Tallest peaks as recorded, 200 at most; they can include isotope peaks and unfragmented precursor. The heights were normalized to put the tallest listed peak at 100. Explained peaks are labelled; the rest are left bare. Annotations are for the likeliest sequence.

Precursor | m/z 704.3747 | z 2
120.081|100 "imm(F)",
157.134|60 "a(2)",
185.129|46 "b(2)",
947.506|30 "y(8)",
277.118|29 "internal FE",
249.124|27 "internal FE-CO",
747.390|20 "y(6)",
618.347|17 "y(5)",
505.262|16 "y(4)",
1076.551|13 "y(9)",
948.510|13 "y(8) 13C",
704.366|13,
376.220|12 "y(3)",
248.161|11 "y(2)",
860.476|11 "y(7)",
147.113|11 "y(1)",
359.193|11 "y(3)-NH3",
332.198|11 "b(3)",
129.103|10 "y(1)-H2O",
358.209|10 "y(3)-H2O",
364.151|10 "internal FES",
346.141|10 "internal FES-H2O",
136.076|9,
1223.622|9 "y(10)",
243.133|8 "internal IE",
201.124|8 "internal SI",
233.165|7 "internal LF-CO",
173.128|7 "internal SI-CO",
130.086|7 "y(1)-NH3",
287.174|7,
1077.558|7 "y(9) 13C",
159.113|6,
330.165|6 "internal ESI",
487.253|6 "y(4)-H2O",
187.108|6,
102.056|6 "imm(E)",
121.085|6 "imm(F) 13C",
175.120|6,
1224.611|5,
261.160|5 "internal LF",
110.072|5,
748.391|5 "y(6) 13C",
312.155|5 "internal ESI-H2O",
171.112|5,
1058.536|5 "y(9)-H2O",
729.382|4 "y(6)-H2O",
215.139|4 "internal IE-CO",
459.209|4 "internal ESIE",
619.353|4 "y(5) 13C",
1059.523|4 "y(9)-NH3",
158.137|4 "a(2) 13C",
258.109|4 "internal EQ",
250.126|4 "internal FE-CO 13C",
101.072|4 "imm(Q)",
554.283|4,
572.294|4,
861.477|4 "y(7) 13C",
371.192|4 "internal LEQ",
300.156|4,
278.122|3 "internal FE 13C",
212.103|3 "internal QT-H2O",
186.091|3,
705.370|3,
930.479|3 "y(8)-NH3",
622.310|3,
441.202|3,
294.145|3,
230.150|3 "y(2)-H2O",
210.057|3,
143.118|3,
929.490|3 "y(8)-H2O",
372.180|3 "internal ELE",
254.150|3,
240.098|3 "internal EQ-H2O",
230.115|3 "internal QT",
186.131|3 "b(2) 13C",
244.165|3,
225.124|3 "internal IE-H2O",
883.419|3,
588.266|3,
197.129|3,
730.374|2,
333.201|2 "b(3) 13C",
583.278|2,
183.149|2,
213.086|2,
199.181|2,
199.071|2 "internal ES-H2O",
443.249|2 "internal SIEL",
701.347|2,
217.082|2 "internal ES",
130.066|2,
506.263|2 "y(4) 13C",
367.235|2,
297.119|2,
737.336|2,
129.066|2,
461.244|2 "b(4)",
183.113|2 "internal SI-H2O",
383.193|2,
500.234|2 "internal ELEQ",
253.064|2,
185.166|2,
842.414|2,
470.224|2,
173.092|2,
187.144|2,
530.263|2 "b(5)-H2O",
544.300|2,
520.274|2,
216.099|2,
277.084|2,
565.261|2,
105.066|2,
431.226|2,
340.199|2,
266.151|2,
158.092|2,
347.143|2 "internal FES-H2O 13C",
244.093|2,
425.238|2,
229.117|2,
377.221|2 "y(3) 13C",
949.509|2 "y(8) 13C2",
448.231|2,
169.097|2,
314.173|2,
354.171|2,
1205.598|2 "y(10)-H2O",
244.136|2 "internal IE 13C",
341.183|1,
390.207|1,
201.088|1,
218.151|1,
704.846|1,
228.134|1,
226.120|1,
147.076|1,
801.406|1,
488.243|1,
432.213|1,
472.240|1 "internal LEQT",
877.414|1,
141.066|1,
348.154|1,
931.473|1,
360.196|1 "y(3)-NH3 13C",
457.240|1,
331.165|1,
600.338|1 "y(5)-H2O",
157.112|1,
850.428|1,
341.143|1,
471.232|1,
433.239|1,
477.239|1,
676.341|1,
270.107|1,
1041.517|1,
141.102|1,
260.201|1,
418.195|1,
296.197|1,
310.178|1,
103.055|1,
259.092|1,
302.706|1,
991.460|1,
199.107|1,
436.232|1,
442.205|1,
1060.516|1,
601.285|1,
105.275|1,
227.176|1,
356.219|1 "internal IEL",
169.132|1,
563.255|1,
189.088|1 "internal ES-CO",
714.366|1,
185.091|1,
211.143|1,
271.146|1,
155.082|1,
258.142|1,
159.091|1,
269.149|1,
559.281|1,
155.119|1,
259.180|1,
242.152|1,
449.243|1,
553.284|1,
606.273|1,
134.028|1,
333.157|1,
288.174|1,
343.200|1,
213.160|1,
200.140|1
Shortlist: {"ALFESIELEQTK": "high"}
Elemental formula: C63H102N14O22; Calculated monoisotopic mass: 1406.7293 Da; Bond coverage: 10 of 11; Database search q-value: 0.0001; Source protein: 4-hydroxyphenylpyruvate dioxygenase (hpd-1, Q22633); Position in protein: 367-378; Taxon: Caenorhabditis elegans; Measured neutral mass: 1406.735 Da; Stretches of unproven order: A1-L2

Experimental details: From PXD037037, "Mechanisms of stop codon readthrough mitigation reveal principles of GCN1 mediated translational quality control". The study's record names Caenorhabditis elegans and Homo sapiens. The proteins underwent trypsin digestion. MS/MS on Q Exactive HF, fragmentation by HCD.